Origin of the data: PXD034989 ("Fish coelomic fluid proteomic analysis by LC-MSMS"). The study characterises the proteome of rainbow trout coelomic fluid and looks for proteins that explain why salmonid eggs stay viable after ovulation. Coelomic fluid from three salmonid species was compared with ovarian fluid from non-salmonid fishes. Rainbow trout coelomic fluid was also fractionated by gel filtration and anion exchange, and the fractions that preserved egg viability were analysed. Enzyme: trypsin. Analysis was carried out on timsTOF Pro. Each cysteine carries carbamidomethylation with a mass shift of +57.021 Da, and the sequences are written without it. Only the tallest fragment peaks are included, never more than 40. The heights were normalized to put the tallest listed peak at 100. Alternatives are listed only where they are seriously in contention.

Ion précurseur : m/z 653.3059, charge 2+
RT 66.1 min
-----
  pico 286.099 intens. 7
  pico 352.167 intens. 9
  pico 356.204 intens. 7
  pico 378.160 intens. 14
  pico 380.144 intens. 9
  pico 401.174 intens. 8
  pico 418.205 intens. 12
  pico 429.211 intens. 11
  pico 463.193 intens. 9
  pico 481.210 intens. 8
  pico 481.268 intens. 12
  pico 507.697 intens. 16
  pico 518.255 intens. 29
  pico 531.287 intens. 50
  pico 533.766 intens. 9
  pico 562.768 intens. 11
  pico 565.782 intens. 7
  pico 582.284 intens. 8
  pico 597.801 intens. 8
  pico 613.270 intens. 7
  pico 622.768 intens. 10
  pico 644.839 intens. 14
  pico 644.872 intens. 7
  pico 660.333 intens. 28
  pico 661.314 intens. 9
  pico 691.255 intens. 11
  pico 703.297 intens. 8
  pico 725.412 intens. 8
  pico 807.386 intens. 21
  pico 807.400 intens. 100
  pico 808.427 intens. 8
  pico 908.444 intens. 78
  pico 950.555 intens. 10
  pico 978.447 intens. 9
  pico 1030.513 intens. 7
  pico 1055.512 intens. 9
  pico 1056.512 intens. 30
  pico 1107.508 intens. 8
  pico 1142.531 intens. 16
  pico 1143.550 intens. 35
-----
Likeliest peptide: YSFTFELQDR
Posterior probability: 99%
Mods: none; Calculated monoisotopic mass: 1304.6037 Da; Error: -5.0 ppm; Intensity explained: 47%; Bond coverage: 7 of 9; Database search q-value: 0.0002; Residues the ladder does not order: Q8-R10
Peak annotations: 418.205 (y3 +QDR), 531.287 (y4 +L), 660.333 (y5 +E), 807.400 (y6 +F), 908.444 (y7 +T), 1055.512 (y8 +F), 1142.531 (y9 +S), 401.174 (y3-NH3), 562.768 (y9-H2O++), 481.210 (b4-H2O)